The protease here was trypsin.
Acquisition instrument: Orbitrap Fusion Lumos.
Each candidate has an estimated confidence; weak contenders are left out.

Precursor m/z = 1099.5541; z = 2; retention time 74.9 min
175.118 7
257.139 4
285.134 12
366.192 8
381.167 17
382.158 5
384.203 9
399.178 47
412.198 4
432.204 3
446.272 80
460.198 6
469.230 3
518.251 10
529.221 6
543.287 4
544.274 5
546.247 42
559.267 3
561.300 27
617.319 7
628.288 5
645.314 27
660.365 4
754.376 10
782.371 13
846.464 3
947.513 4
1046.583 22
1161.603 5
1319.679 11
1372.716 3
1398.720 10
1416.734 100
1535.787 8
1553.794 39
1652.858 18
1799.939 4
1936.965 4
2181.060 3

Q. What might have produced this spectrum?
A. {"NFHFVHPSADVTSVVN[Deamidated]GTIR": 0.99}

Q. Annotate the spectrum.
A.
  175.118 y1
  257.139 FH-28 internal
  285.134 FH internal
  381.167 b3-18
  384.203 HFV internal
  399.178 b3
  432.204 FHF internal
  446.272 y4
  518.251 a4
  529.221 b4-17
  543.287 y5-18
  544.274 y5-17
  546.247 b4
  561.300 y5
  617.319 a5
  628.288 b5-17
  645.314 b5
  660.365 y6
  754.376 a6
  782.371 b6
  846.464 y8
  947.513 y9
  1046.583 y10
  1161.603 y11
  1319.679 y13
  1398.720 y14-18
  1416.734 y14
  1535.787 y15-18
  1553.794 y15
  1652.858 y16
  1799.939 y17
  1936.965 y18

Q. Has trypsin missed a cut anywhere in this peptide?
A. Count: 0.

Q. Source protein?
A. Multifunctional fusion protein (g.33760, A0A1B6GJ23, Cuerna arida), residues 326 to 345.